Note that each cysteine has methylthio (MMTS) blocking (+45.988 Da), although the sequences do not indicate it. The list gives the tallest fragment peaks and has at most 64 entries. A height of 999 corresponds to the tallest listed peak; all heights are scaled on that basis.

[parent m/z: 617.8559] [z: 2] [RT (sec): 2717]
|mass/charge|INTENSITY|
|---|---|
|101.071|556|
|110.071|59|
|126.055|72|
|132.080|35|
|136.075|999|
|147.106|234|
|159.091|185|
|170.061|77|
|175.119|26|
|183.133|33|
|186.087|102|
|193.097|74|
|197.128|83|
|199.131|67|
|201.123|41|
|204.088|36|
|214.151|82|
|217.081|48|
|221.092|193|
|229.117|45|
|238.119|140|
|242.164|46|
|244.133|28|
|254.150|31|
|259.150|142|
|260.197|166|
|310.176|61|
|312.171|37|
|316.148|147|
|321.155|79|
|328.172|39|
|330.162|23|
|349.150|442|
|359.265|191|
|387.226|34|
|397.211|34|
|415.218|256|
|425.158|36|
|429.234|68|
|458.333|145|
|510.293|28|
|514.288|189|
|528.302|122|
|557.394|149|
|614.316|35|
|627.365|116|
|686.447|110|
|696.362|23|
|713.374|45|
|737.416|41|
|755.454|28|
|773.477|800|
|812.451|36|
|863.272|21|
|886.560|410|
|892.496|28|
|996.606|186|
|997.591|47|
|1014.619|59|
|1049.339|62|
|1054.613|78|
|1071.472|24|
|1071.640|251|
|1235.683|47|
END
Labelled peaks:
260.197  y2 +IK
359.265  y3 +V
458.333  y4 +V
686.447  y6 +EV
773.477  y7 +S
886.560  y8 +I
1014.619  y9 +Q
1071.640  y10 +G
221.092  b2 +YG
349.150  b3 +Q
996.606  y9-H2O
997.591  y9-NH3
1054.613  y10-NH3
193.097  a2
321.155  a3
186.087  int GQ
201.123  int IS
217.081  int SE
229.117  int EV
316.148  int SEV
415.218  int SEVV
429.234  int ISEV
101.071  imm(Q)
136.075  imm(Y)
Peptide: YGQISEVVVIK 99%
Molecular formula: C57H95N13O17 | Theoretical neutral mass: 1233.6969 Da | Share of listed intensity explained: 68% | Protein: Cold-inducible RNA-binding protein B-like isoform X1 (cirbp-b, A0AAD8FXR1) | Protein positions: 28-38 | Stretches of unproven order: E6-V7, I10-K11

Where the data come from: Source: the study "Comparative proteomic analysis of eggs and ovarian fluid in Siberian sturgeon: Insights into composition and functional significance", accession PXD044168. Sample origin: Acipenser baerii. The protein sample was treated with trypsin for digestion. The data come from Orbitrap Exploris 480.